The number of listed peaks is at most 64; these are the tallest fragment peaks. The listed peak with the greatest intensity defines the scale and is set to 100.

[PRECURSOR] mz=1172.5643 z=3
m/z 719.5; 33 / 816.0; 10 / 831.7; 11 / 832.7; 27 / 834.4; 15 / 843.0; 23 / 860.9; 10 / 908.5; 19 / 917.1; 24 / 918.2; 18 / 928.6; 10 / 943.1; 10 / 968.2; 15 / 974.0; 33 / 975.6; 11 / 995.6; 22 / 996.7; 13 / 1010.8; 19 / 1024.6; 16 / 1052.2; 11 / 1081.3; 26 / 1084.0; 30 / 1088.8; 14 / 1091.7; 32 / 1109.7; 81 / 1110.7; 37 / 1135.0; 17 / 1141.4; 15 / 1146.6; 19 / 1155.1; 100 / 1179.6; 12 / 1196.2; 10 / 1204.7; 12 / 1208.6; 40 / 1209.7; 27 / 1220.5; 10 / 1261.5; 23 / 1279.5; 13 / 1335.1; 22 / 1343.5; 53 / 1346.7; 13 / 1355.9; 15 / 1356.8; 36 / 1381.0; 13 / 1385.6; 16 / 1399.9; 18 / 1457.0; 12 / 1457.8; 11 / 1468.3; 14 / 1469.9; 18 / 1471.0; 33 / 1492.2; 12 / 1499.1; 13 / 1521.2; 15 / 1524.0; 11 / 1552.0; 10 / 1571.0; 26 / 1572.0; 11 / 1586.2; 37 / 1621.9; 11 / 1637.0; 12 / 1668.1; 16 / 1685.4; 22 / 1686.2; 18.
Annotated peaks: 719.5 is y6; 832.7 is y7 +I; 995.6 is y8 +Y; 1109.7 is y9 +N; 1208.6 is y10 +V; 1355.9 is y11 +F; 1469.9 is y12 +N; 1571.0 is y13 +T; 928.6 is y16^2+ +TAI; 917.1 is b17^2+; 1081.3 is b20^2+ +ITN; 1261.5 is b23^2+ +FVN; 1457.0 is b26^2+ +YID; 1521.2 is b27^2+ +Q; 1685.4 is b30^2+ +ETV; 1091.7 is y9-H2O; 996.7 is y8 M+1; 1110.7 is y9 M+1; 1209.7 is y10 M+1; 1572.0 is y13 M+1
Possible peptides:
1. LHPSFEGQGYAC[Carbamidomethyl]EAITAITNFVNYIDQETVK 0.90
Chemical formula: C157H235N39O51S
Bonds covered: 13 of 30
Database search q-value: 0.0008
Protein: Uncharacterized protein (NWMN_2580, A0A0H3KAX6)
Protein's organism: Staphylococcus aureus
Neutral mass: 3514.671 Da
Stretches of unproven order: L1-I15, T16-A17, E28-V30

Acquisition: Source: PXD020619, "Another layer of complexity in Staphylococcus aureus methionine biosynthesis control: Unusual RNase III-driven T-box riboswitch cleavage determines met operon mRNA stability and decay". Sample species: Staphylococcus aureus subsp. aureus str. Newman. Recorded for this sample: strain: Newman; material: cells; medium: chemically defined medium without methionine; treatment: methionine addition after methionine deprivation; dose: 10 mM methionine. Digestion protease: trypsin. MS2 resolution: low (0.5 m/z tolerance).